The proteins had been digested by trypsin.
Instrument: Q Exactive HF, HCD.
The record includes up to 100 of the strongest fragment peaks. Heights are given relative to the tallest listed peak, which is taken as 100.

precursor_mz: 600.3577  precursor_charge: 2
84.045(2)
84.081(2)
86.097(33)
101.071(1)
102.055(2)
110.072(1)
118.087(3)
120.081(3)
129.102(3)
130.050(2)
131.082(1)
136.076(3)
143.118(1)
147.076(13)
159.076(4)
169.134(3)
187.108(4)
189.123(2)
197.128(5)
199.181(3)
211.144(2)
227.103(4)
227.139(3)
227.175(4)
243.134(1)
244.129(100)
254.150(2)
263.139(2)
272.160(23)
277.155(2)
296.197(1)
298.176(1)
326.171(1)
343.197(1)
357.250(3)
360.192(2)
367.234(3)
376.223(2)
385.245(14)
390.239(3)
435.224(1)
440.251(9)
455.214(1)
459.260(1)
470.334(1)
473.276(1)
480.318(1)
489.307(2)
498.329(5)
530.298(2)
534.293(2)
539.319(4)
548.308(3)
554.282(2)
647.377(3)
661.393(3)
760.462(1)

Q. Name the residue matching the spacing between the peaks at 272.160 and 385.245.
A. The residue matching the gap of 113.085 is leucine or isoleucine (L/I), residue mass 113.084.

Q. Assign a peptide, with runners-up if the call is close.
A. SAIIIYVPVPQ
ID confidence: 0.99

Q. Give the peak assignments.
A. 84.045 imm Q-NH3, 86.097 imm L/I, 101.071 imm Q, 130.050 y1-NH3, 131.082 a2, 136.076 imm Y, 147.076 y1, 159.076 b2, 169.134 int VP-CO, 197.128 int VP, 199.181 int II-CO, 227.103 y2-NH3, 227.175 int II, 244.129 y2, 254.150 b3-H2O, 263.139 int YV, 272.160 b3, 277.155 int IY, 296.197 int VPV, 326.171 y3-NH3, 343.197 y3, 357.250 a4, 360.192 int YVP, 367.234 b4-H2O, 376.223 int IYV, 385.245 b4, 390.239 int IIY, 440.251 y4, 459.260 int YVPV, 470.334 a5, 473.276 int IYVP, 480.318 b5-H2O, 489.307 int IIYV, 498.329 b5, 539.319 y5, 661.393 b6, 760.462 b7

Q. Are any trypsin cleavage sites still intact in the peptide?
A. Missed cleavages: none.

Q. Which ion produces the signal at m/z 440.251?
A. mz=440.251; ion=y4; description=the last 4 residues (PVPQ), charge 1+

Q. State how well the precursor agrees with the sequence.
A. theoretical_mz=600.3554; error=+3.9 ppm.